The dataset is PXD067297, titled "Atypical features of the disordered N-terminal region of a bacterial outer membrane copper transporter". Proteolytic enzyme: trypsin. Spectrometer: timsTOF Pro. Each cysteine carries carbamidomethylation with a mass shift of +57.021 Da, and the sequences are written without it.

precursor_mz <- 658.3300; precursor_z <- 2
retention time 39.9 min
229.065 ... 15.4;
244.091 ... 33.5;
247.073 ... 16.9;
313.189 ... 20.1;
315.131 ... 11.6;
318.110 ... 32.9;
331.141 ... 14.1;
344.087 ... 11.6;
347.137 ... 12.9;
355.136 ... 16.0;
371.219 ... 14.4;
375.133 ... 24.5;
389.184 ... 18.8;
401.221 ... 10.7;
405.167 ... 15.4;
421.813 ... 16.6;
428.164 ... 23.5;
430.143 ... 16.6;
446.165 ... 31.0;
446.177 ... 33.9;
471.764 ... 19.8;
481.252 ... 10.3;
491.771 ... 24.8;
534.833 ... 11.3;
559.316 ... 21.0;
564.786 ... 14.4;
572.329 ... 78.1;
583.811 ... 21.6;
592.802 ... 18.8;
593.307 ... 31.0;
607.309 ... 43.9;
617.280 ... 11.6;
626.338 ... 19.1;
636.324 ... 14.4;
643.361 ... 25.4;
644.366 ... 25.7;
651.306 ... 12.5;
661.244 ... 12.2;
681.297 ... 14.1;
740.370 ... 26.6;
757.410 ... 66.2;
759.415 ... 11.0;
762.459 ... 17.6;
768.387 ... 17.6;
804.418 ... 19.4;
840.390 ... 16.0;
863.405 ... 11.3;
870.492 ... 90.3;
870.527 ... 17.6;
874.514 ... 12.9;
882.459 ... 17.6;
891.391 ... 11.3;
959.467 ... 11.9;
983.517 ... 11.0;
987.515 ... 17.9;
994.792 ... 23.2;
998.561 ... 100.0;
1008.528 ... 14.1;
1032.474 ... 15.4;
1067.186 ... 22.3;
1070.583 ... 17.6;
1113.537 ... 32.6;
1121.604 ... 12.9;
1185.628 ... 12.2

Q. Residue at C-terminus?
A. That is arginine (R).

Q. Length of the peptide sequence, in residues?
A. Its length is 12 residues.

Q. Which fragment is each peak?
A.
572.33 y4
643.36 y5
757.41 y6
870.49 y7
998.56 y9
592.80 y11++
247.07 b2
318.11 b3
375.13 b4
446.17 b5
891.39 b9
626.34 y5-NH3
740.37 y6-NH3
583.81 y11-H2O++
229.07 b2-H2O
428.16 b5-H2O
347.14 a4
863.41 a9
244.09 int. DAG
315.13 int. DAGA

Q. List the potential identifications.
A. MDAGALNAFLHR [99%]

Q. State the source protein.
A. PaaI thioesterase family protein (CCNA_03679, A0A0H3CC74), residues 9 to 20.